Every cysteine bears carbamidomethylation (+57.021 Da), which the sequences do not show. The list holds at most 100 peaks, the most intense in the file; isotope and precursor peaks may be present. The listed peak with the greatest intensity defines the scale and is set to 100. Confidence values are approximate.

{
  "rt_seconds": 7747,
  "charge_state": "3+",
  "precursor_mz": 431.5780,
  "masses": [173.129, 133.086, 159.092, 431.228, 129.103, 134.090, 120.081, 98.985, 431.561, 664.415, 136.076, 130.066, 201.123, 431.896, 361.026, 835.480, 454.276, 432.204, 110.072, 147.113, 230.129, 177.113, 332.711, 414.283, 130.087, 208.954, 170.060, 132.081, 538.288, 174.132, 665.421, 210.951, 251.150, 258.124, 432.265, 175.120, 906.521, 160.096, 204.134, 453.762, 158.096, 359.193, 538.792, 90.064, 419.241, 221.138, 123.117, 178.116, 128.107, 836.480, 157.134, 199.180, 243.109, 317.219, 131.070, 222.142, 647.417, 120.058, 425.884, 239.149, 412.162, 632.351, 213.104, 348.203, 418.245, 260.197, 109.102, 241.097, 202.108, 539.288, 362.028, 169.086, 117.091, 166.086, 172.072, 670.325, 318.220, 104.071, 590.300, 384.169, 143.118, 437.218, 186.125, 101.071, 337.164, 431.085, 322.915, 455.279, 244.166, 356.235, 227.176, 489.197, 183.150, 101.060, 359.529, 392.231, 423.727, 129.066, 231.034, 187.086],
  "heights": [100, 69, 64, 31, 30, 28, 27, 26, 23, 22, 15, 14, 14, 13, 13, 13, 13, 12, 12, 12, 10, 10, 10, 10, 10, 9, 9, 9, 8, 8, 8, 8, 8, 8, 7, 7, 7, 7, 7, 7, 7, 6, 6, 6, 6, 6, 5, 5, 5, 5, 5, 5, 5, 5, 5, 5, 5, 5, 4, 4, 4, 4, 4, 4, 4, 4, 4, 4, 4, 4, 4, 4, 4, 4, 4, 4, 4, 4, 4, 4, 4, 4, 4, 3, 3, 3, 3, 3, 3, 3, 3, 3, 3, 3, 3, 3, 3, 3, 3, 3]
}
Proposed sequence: SLWAGNPLHLGK
P(correct): 99%
PTMs: none | Calculated mass: 1291.7037 Da | Protein match: Zinc finger protein 875 (ZNF875, P10072) | Organism: Homo sapiens | Observed mass: 1291.712 Da | Residues the ladder does not order: S1-L2, G5-N6, P7-L8
Matched peaks: immonium H 110.072, y_1-H2O 129.103, y_1-NH3 130.087, y_1 147.113, immonium W 159.092, immonium W iso1 160.096, a_2 173.129, a_2 iso1 174.132, y_2-H2O 186.125, b_2 201.123, y_2 204.134, AGN internal 243.109, y_3 317.219, y_6++ 332.711, PLH internal 348.203, y_8++ 418.245, y_9++ 453.762, y_4 454.276, y_4 iso1 455.279, y_10-NH3++ 538.288, y_10-NH3++ iso1 538.792, y_6 664.415, y_6 iso1 665.421, y_8 835.480, y_8 iso1 836.480, y_9 906.521

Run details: The sample originates from Homo sapiens. Experimental condition: material: glioblastoma cell line cells. Fragmentation = HCD.